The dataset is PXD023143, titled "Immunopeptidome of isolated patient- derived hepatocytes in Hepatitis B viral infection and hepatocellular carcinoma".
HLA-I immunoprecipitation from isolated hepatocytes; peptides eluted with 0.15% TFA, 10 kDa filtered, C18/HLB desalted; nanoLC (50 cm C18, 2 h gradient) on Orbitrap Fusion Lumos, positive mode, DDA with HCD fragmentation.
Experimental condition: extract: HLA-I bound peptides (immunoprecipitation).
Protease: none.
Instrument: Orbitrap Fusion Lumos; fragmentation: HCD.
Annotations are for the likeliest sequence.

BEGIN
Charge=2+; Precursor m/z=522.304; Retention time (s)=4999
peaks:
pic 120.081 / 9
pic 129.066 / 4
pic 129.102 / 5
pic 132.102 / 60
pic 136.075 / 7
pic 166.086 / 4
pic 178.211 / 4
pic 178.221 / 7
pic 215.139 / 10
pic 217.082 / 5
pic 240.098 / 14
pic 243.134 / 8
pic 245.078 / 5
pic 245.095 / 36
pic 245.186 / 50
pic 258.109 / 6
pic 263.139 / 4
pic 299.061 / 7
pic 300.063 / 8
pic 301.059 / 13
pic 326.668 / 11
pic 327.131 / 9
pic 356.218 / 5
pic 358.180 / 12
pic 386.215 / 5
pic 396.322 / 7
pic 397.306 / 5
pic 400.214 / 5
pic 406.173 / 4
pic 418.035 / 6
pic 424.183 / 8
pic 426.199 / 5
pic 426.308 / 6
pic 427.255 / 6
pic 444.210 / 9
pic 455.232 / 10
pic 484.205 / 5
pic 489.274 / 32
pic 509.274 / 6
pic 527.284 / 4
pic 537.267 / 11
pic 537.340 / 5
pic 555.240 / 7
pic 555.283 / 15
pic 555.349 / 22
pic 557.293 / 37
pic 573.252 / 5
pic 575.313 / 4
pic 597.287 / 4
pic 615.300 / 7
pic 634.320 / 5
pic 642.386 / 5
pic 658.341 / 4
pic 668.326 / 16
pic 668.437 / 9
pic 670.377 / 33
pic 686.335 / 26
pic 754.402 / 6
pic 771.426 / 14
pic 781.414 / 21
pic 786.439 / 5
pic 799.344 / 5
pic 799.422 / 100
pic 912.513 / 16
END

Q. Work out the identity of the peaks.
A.
- y1, 132.102
- int IE-CO, 215.139
- a2, 217.082
- int IE, 243.134
- b2, 245.078
- y2, 245.186
- y3-H2O, 356.218
- b7^2, 400.214
- b4-H2O, 426.199
- int KALI, 426.308
- int ALIE, 427.255
- b4, 444.210
- b5, 557.293
- a6, 642.386
- b6, 670.377
- a7, 771.426
- b7-H2O, 781.414
- b7, 799.422
- b8, 912.513

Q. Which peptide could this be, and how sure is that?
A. DEKALIEIL
Match confidence: very high, 99%

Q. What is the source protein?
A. Annexin A6 (ANXA6, P08133), residues 454 to 462.

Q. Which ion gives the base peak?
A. The ion at m/z 799.422 is b7, corresponding to the first 7 residues (DEKALIE), charge 1+.